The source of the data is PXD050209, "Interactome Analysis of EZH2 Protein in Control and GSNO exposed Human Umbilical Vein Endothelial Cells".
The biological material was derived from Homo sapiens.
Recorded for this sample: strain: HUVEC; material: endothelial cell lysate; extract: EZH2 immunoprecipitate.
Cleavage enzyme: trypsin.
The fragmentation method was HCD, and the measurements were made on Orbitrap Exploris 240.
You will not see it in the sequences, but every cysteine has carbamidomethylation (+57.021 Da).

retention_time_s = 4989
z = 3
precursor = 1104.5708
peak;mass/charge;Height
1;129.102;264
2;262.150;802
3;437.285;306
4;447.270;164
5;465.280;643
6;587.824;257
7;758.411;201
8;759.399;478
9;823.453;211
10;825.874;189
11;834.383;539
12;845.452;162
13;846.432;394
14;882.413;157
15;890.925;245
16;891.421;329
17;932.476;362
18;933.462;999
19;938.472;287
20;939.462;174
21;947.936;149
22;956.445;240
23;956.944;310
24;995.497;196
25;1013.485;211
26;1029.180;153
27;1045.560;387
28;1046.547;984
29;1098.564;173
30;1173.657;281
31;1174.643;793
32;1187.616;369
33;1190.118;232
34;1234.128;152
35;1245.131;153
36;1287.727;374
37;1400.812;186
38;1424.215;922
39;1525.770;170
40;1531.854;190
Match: IITHPNFN[+0.9840]GNTLDNDIMLIKLSSPATLN[+0.9840]SR
Estimated probability: 0.90
Also possible: none close
PTMs: deamidation on N8 and deamidation on N28 | Calculated mass: 3310.6867 Da | Intensity explained: 84% | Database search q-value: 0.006 | Protein match: Trypsin (P00761) | Protein's organism: Sus scrofa | Measured neutral mass: 3310.691 Da | Residues the ladder does not order: T3-H4, P5-F7, N10-D15, P24-N28, S29-R30
Marked peaks: 262.150 y2, 437.285 a4, 447.270 b4-H2O, 465.280 b4, 587.824 y11^2+, 759.399 y7, 823.453 b7, 825.874 b15-NH3^2+, 834.383 b15^2+, 846.432 y8, 882.413 b16-NH3^2+, 890.925 b16^2+, 891.421 b16^2+ 13C, 933.462 y9, 938.472 b8, 947.936 b17-NH3^2+, 956.445 b17^2+, 956.944 b17^2+ 13C, 995.497 b9, 1029.180 y28^3+, 1046.547 y10, 1098.564 prec-H2O^3+, 1174.643 y11, 1187.616 y22^2+, 1190.118 b21^2+, 1245.131 y23^2+, 1287.727 y12, 1400.812 y13, 1424.215 y26^2+, 1525.770 b28^2+, 1531.854 y14